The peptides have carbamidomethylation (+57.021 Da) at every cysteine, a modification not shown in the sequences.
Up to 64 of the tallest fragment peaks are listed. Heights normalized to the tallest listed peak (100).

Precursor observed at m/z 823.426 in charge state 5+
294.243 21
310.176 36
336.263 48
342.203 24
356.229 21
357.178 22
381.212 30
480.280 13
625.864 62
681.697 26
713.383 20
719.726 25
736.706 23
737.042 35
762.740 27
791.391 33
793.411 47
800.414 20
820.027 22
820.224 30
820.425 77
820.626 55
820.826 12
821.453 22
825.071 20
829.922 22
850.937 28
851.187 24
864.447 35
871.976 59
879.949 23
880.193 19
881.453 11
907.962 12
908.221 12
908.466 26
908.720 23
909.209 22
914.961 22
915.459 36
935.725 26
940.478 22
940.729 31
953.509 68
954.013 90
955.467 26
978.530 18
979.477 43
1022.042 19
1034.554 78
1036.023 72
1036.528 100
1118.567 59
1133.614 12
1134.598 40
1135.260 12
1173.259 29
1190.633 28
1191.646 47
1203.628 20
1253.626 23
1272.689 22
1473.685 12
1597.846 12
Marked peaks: 310.176 y2 | 381.212 y3 | 480.280 y4 | 625.864 y11^2 | 821.453 y14^2 | 871.976 y15^2 | 953.509 y16^2 | 1022.042 y17^2 | 681.697 y17^3 | 356.229 b3 | 713.383 b6 | 800.414 b7 | 914.961 b16^2 | 979.477 b17^2 | 1036.023 b18^2 | 736.706 b19^3 | 1134.598 y19-17^2 | 820.027 prec-17^5 | 357.178 int NIE | 737.042 b19^3 M+1 | 820.224 prec-17^5 M+1 | 820.425 prec-17^5 M+2 | 820.626 prec-17^5 M+3 | 915.459 b16^2 M+1 | 954.013 y16^2 M+1 | 1036.528 b18^2 M+1
Plausible peptides:
  KNIEIDSPYEISRAPDELHYTYLDTFGRPVIVAYK: probable
PTMs: none; Molecular formula: C189H286N46O57; Protein match: Dolichyl-diphosphooligosaccharide--protein glycosyltransferase subunit 1 (RPN1, P04843); Order taken from the database: K1-I3, E4-D6, P8-D16, Y22-D24, T25-I31, Y34-K35
Another precursor seems to contribute: LIDLGVGLAPYSAVEK [z=2] - 342.203 b3 | 793.411 y7 | 864.447 y8 | 1034.554 y10 | 1133.614 y11

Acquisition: Sample organism: Homo sapiens. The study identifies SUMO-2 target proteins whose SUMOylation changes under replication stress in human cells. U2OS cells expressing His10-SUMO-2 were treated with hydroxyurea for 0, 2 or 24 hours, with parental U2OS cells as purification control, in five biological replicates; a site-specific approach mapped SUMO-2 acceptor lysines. The sample: strain: U2OS; treatment: hydroxyurea; time: 24 h; extract: His10-SUMO-2 conjugate purification (denaturing). Fragmented using HCD.